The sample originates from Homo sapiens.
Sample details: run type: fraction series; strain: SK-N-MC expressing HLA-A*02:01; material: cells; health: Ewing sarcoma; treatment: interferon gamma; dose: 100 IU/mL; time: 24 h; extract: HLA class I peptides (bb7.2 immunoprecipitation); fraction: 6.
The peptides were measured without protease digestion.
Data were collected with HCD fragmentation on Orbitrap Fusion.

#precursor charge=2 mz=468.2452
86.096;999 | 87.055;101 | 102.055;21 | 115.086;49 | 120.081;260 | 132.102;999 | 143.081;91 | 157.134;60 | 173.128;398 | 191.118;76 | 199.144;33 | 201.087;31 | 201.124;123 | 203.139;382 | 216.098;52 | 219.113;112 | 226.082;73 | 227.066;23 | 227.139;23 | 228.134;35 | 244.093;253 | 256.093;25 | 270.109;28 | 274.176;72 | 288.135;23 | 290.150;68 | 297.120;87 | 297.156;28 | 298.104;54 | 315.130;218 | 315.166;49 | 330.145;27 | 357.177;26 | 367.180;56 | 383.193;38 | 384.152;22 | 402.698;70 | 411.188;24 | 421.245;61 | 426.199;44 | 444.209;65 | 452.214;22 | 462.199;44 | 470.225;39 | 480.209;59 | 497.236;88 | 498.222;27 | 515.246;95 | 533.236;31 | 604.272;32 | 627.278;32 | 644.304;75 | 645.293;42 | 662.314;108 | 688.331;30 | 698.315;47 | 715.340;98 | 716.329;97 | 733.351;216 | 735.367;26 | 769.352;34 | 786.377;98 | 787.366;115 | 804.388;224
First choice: SLNEAFAAL (firm, 99%)
PTMs: none
Share of listed intensity explained: 88%
Backbone bonds with an ion: 7 of 8
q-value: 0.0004
Measured neutral mass: 934.476 Da
Residues the ladder does not order: S1-L2
Labelled peaks:
m/z 86.10: Imm-L/I
m/z 87.06: Imm-N
m/z 102.06: Imm-E
m/z 115.09: internal AA-CO
m/z 120.08: Imm-F
m/z 132.10: y1
m/z 143.08: internal AA
m/z 173.13: a2
m/z 191.12: internal AF-CO
m/z 201.09: internal EA
m/z 201.12: b2
m/z 203.14: y2
m/z 216.10: internal NE-CO
m/z 219.11: internal AF
m/z 226.08: internal NE-H2O
m/z 228.13: internal LN
m/z 244.09: internal NE
m/z 274.18: y3
m/z 290.15: internal AFA
m/z 297.12: internal NEA-H2O
m/z 297.16: b3-H2O
m/z 315.13: internal NEA
m/z 315.17: b3
m/z 357.18: internal LNE
m/z 421.25: y4
m/z 426.20: b4-H2O
m/z 444.21: b4
m/z 462.20: internal NEAF
m/z 497.24: b5-H2O
m/z 498.22: b5-NH3
m/z 515.25: b5
m/z 644.30: b6-H2O
m/z 645.29: b6-NH3
m/z 662.31: b6
m/z 715.34: b7-H2O
m/z 716.33: b7-NH3
m/z 733.35: b7
m/z 735.37: y7
m/z 786.38: b8-H2O
m/z 787.37: b8-NH3
m/z 804.39: b8